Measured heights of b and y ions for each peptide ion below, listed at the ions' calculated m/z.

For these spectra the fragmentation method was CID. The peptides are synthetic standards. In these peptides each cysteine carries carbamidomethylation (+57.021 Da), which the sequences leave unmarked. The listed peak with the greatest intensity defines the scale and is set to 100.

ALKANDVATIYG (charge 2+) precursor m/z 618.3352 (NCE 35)
239.103	36	y2
313.223	4	b3
352.187	6	y3
384.261	1	b4
442.745	3	b9^2
453.234	11	y4
498.303	4	b5
499.287	15	b10^2
524.271	24	y5
580.819	66	b11^2
582.817	3	y11^2
712.399	23	b7
738.367	2	y7
783.436	22	b8
884.484	19	b9
923.447	4	y9
997.568	100	b10
1051.542	3	y10

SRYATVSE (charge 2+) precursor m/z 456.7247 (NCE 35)
148.060	16	y1
235.092	70	y2
244.140	3	b2
334.161	9	y3
339.682	2	b6^2
383.198	10	b7^2
407.204	2	b3
413.209	1	y7^2
435.209	14	y4
478.241	11	b4
579.289	14	b5
669.309	5	y6
678.357	100	b6
765.389	42	b7

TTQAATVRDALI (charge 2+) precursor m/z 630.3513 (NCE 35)
203.103	15	b2
402.198	6	b4
472.743	6	b9^2
529.304	88	y10^2
564.804	6	b11^2
787.467	3	y7
858.504	9	y8
929.541	6	y9
944.480	15	b9
1057.600	100	y10